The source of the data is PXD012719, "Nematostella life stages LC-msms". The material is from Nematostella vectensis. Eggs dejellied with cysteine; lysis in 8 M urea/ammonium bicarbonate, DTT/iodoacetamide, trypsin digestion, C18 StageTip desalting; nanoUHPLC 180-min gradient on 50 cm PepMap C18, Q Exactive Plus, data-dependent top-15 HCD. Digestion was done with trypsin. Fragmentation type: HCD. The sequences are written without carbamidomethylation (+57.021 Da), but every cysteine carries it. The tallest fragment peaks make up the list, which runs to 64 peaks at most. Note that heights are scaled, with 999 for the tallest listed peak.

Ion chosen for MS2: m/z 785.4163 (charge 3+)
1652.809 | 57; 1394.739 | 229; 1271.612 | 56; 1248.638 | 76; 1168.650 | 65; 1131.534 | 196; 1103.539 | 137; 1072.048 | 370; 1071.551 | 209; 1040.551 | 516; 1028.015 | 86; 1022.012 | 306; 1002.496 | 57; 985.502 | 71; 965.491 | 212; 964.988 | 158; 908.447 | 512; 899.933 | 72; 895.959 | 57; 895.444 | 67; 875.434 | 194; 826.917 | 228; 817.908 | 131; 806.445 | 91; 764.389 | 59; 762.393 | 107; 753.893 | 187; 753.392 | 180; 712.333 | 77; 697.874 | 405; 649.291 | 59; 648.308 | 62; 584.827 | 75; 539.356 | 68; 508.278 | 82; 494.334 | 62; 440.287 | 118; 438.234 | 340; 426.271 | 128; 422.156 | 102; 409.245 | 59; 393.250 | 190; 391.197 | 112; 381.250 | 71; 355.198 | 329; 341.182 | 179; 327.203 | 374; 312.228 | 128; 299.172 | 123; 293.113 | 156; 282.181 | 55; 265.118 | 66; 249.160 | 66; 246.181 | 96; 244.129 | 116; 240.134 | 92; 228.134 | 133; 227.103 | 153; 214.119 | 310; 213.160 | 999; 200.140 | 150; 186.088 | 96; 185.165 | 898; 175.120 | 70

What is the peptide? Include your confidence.
VLVNLYEEPEKPHNALDFVK
Est. probability: 0.99

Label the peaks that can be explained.
185.165 -> a2, 186.088 -> int(NA), 200.140 -> int(NL-CO), 213.160 -> b2, 214.119 -> int(VN), 227.103 -> int(EP), 228.134 -> int(NL), 246.181 -> y2, 265.118 -> int(YE-CO), 293.113 -> int(YE), 299.172 -> int(NAL), 312.228 -> b3, 327.203 -> int(LVN), 355.198 -> int(PEK), 391.197 -> int(NLY), 393.250 -> y3, 409.245 -> b4-NH3, 422.156 -> int(YEE), 426.271 -> b4, 440.287 -> int(LVNL), 508.278 -> y4, 539.356 -> b5, 584.827 -> y10^2+, 648.308 -> int(PHNALD), 697.874 -> y12^2+, 753.392 -> y13-H2O^2+, 753.893 -> y13-H2O^2+ isotope, 762.393 -> y13^2+, 806.445 -> y7, 817.908 -> y14-H2O^2+, 826.917 -> y14^2+, 899.933 -> y15-NH3^2+, 908.447 -> y15^2+, 964.988 -> y16^2+, 965.491 -> y16^2+ isotope, 1022.012 -> y17^2+, 1040.551 -> y9, 1071.551 -> y18^2+, 1072.048 -> y18^2+ isotope, 1168.650 -> y10, 1394.739 -> y12, 1652.809 -> y14

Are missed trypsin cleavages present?
None were missed.

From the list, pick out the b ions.
b2, b3, b4 and b5.

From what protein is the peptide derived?
c-Myc-binding protein (NEMVEDRAFT_v1g236875, A7S2N6), residues 31 to 50.

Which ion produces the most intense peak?
m/z 213.160, ion b2, the first 2 residues (VL), charge 1+.